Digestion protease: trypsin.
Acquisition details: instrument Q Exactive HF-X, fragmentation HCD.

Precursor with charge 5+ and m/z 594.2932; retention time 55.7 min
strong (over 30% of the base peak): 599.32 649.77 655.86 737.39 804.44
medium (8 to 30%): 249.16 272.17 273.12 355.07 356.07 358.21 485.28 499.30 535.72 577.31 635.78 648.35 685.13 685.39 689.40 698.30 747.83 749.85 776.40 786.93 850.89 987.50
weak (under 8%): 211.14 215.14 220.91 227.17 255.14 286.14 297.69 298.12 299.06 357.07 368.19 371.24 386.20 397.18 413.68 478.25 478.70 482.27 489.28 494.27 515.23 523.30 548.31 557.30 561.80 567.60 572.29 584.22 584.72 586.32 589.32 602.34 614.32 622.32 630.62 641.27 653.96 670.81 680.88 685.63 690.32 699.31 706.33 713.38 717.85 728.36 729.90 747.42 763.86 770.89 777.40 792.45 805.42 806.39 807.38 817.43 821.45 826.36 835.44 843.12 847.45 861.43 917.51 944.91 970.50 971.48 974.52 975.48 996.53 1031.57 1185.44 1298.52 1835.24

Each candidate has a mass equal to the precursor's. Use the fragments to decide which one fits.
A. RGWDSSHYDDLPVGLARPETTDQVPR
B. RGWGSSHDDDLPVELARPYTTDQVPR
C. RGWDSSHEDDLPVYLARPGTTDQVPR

Best fit: C
The b and y ion matches total 7 for A, 4 for B and 20 for C.

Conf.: near certain
Fragment assignments: y2 (272.17) | y3 (371.24) | y4 (499.30) | y5 (614.32) | y9 (970.50) | y11++ (599.32) | y12++ (655.86) | y13++ (737.39) | y14++ (786.93) | y15++ (835.44) | y15+++ (557.30) | b4 (515.23) | b7 (826.36) | b7++ (413.68) | b9++ (535.72) | b10 (1185.44) | b11 (1298.52) | b11++ (649.77) | b12++ (698.30) | b13++ (747.83) | y2-NH3 (255.14) | y4-NH3 (482.27) | b10-H2O++ (584.22) | b10-NH3++ (584.72) | b11-NH3++ (641.27) | int. LP (211.14)